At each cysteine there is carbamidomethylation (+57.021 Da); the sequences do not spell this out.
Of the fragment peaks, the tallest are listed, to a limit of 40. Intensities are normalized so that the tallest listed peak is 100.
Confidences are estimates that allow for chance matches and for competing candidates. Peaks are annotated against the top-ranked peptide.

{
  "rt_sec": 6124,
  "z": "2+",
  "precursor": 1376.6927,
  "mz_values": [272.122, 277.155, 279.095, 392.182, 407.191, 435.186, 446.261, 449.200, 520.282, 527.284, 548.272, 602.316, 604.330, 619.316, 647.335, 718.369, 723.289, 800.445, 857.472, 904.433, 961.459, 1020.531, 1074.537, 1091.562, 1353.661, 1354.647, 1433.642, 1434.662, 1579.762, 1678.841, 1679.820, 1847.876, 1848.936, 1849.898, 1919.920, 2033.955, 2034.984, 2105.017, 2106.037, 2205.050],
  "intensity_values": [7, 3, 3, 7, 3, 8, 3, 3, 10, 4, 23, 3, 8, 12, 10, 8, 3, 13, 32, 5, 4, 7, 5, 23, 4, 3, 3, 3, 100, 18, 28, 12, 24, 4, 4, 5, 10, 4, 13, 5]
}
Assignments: 1579.76 -> y15+ | 857.47 -> y9+ | 1848.94 -> y18+ | 1091.56 -> y11+ | 548.27 -> b5+ | 1678.84 -> y16+ | 2106.04 -> y21+ | 800.45 -> y8+ | 2034.98 -> y20+ | 647.34 -> b6+ | 718.37 -> b7+ | 604.33 -> y6+ | 435.19 -> b4+ | 1020.53 -> y10+ | 272.12 -> b3+ | 392.18 -> int. DYL | 1074.54 -> b11+ | 904.43 -> b9+ | 1353.66 -> y13+ | 961.46 -> b10+ | 279.10 -> int. DY | 277.16 -> int. YL | 446.26 -> y4+ | 407.19 -> a4+
Top candidate: GVDYLVAN(deam)AGIVPEFDAYGPVSALADK [95%]
PTMs: deamidation on N8
Theoretical neutral mass: 2751.3643 Da
Precursor error: +2.4 ppm
Intensity explained: 76%

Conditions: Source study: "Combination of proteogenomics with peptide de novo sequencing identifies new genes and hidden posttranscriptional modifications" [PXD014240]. The specimen is from Sordaria macrospora. The sample: strain: R19027 (wild type); genotype: wild type; genome: PRJNA391581; material: mycelium; time: 7 days; medium: BMM liquid medium; method: trypsin digestion, pH 8. The enzyme used for digestion was trypsin.